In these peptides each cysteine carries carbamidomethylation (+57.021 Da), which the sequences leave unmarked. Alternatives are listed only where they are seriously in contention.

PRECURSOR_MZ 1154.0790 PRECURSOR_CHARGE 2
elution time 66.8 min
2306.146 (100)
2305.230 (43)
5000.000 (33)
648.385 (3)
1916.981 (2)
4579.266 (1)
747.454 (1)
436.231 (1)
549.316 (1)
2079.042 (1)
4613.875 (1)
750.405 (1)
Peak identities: y6 750.405, y17 2079.042
Plausible peptides:
- VEYPELAEIQNDRPETYLK (confidence 0.60)
Measured neutral mass: 2306.143 Da

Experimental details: Organism(s): Adineta vaga. The proteins had been digested by trypsin. Which instrument? timsTOF Pro.